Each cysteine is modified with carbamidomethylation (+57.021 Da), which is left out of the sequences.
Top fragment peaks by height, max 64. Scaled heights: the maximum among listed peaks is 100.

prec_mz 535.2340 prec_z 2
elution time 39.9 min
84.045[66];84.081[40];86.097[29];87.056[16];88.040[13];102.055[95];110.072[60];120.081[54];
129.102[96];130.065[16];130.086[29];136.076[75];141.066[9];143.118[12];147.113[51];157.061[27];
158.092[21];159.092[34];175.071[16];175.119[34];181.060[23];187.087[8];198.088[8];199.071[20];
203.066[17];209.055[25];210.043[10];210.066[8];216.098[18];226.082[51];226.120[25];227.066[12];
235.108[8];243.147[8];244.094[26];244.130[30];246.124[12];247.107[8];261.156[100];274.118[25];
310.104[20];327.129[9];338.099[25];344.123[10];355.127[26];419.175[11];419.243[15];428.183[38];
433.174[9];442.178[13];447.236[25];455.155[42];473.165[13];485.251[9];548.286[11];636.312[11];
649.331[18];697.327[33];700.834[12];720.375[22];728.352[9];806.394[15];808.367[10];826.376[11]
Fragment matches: 147.11: y1 +K, 261.16: y2 +N, 447.24: y3 +W, 697.33: y5 +YS, 826.38: y6 +E, 244.09: b2 +EN, 129.10: y1-H2O, 130.09: y1-NH3, 243.15: y2-H2O, 244.13: y2-NH3, 808.37: y6-H2O, 226.08: b2-H2O, 227.07: b2-NH3, 355.13: b3-H2O, 102.06: a1, 216.10: a2, 84.05: Imm-E-H2O, 84.08: Imm-K-NH3, 87.06: Imm-N, 136.08: Imm-Y, 159.09: Imm-W
Likeliest peptide: ENEYSWNK
Assignment confidence: good
Modifications: none; Elemental formula: C47H64N12O17; Calculated mass: 1068.4512 Da; Share of listed intensity explained: 51%; Backbone bonds with an ion: 5 of 7; Species: Caenorhabditis elegans

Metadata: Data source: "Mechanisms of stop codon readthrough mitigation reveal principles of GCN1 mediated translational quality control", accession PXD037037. Species listed for the study: Caenorhabditis elegans and Homo sapiens. The proteins had been digested by trypsin. Note that the data were acquired on Q Exactive HF with HCD fragmentation.